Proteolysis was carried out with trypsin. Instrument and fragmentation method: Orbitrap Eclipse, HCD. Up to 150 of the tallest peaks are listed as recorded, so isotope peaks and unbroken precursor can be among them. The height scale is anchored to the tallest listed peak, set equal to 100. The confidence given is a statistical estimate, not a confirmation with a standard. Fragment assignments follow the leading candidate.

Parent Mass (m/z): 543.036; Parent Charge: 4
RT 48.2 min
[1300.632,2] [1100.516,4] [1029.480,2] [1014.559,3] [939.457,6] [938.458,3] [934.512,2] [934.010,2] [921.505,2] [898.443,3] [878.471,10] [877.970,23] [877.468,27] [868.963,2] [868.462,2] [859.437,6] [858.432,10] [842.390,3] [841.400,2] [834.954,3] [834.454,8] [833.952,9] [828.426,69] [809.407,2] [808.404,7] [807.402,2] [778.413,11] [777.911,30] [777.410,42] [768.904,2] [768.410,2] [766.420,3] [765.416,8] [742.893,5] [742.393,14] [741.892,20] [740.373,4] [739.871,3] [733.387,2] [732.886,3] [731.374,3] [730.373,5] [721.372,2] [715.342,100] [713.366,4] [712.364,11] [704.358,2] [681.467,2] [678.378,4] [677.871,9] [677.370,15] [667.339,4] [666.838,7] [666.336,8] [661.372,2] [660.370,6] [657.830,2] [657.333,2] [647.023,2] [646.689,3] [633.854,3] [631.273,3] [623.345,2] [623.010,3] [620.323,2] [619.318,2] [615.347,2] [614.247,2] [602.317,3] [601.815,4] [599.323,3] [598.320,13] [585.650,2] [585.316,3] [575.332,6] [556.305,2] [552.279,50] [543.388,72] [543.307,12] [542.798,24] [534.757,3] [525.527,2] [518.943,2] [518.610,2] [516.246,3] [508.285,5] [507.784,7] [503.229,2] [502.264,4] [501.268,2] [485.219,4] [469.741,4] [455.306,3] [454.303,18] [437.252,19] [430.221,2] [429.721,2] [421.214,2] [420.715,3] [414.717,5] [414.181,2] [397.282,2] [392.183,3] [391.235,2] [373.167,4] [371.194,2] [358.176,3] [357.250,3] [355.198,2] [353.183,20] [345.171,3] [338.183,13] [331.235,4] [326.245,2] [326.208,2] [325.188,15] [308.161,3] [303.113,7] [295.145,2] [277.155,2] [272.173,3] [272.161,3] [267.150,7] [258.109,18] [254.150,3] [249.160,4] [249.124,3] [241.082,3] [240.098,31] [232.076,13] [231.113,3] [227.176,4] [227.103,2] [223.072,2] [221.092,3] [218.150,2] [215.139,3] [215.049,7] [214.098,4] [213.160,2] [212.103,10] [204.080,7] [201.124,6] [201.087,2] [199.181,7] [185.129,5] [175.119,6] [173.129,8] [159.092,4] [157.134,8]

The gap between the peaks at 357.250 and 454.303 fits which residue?
The two peaks differ by 97.053; this matches proline (P), residue mass 97.053.

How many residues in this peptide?
Residues: 20.

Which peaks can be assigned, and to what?
357.250 y3
454.303 y4
681.467 y6
633.854 y11²⁺
677.370 y12²⁺
741.892 y13²⁺
777.410 y14²⁺
518.610 y14³⁺
833.952 y15²⁺
556.305 y15³⁺
877.468 y16²⁺
585.316 y16³⁺
934.010 y17²⁺
623.010 y17³⁺
646.689 y18³⁺
232.076 b2
303.113 b3
503.229 b5
732.886 y13-H2O²⁺
768.410 y14-H2O²⁺
868.462 y16-H2O²⁺
485.219 b5-H2O
204.080 a2
254.150 int ALS-H2O
272.161 int ALS
455.306 y4 M+1
518.943 y14³⁺ M+1
585.650 y16³⁺ M+1
623.345 y17³⁺ M+1
647.023 y18³⁺ M+1
677.871 y12²⁺ M+1
678.378 y12²⁺ M+2
733.387 y13-H2O²⁺ M+1
742.393 y13²⁺ M+1
742.893 y13²⁺ M+2
777.911 y14²⁺ M+1
778.413 y14²⁺ M+2
834.454 y15²⁺ M+1
834.954 y15²⁺ M+2
868.963 y16-H2O²⁺ M+1
877.970 y16²⁺ M+1
878.471 y16²⁺ M+2
934.512 y17²⁺ M+1

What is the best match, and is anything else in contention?
  AC[Carbamidomethyl]ALSIAESC[Carbamidomethyl]RPGDKVPPIK, very strong, 99%
Probably co-isolated: EQIYDVYR (2+, m/z 543.27): y1 175.119, b2 258.109, y2 338.183, b3 371.194, y3 437.252, y4 552.279, y5 715.342, y6 828.426